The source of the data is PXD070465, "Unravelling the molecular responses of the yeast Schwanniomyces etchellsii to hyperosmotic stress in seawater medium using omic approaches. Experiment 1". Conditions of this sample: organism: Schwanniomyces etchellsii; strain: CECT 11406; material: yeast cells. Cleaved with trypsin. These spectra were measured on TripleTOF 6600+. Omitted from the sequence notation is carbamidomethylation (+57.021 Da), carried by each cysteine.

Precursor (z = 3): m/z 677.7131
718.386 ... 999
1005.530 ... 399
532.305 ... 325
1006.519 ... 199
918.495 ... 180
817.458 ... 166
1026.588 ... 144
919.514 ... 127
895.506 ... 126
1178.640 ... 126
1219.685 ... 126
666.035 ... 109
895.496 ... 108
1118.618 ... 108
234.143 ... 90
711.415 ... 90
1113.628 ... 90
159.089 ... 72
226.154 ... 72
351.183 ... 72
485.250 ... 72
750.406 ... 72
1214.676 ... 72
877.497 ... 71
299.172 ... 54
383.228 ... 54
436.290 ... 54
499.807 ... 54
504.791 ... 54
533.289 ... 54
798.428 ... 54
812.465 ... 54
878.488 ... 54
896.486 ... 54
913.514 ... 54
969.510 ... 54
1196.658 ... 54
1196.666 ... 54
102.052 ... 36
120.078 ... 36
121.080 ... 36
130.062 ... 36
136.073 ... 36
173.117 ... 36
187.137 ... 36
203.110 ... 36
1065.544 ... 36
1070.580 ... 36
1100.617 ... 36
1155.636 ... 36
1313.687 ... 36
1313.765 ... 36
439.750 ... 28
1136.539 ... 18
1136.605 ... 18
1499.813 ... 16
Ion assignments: y2 +SK at 234.14, y5 +GQI at 532.31, y6 +W at 718.39, y7 +V at 817.46, y8 +T at 918.50, y9 +S at 1005.53, y10 +L at 1118.62, y11 +T at 1219.69, b6 at 711.42, b7 +T at 812.47, b8 +T at 913.51, b9 +L at 1026.59, b10 +S at 1113.63, b11 +T at 1214.68, b12 +V at 1313.77, b13 +W at 1499.81, b13²⁺ at 750.41, y6-NH3²⁺ at 351.18, y10-H2O at 1100.62, b8-H2O at 895.51, b8-NH3 at 896.49, b9-H2O²⁺ at 504.79, b11-H2O at 1196.67, internal PK at 226.15, internal GQI at 299.17, internal PKPL at 436.29, internal WGQI at 485.25, imm(F) at 120.08, imm(W) at 159.09
Possible peptides: {"FPKPLQTTLSTVWGQISK": "almost certain"}
Mods: none
Theoretical neutral mass: 2030.1201 Da
Backbone bonds with an ion: 9 of 17
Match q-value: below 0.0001
Order not shown by the fragments: F1-Q6, G14-I16, S17-K18